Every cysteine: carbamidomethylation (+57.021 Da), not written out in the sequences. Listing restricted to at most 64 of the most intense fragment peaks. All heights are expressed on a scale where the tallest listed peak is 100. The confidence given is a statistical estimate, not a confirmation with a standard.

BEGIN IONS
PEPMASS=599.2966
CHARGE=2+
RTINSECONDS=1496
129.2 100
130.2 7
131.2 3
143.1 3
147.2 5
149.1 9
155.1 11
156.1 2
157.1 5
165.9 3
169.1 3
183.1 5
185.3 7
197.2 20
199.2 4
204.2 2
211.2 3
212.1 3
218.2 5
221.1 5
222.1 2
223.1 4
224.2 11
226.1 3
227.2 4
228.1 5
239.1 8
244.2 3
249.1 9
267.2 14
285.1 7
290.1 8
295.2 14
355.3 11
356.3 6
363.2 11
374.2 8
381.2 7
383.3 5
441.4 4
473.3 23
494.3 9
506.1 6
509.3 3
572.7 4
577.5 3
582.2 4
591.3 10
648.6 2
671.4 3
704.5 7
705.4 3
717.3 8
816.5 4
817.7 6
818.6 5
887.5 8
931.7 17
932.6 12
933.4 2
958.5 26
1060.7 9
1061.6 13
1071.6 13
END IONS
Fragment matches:
290.1: y2 +DR
591.3: y5 +TAE
704.5: y6 +I
931.7: y8 +NL
1060.7: y9 +E
267.2: b2 +HE
381.2: b3 +N
494.3: b4 +L
157.1: y1-H2O
473.3: y4-NH3
249.1: b2-H2O
363.2: b3-H2O
239.1: a2
705.4: y6 isotope
932.6: y8 isotope
Proposed sequence: HENLITAEDR (confidence 99%)
Formula: C49H80N16O19 | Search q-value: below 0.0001 | From protein: Multifunctional fusion protein (cysNC, A0R241) | Location: 433-442 | Species: Mycolicibacterium smegmatis | Measured neutral mass: 1196.579 Da | Residues whose order the peaks leave open: T6-E8, D9-R10

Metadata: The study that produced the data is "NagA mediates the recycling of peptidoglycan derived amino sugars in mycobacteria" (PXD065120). The sample was taken from Mycolicibacterium smegmatis. Sample conditions: material: whole cells; medium: Middlebrook 7H9; time: mid-exponential phase (OD600 0.8); genotype: wild type. Digestion was done with trypsin. Mass spectrometer: Orbitrap Fusion. Fragment masses are of low resolution, good to about 0.5 m/z.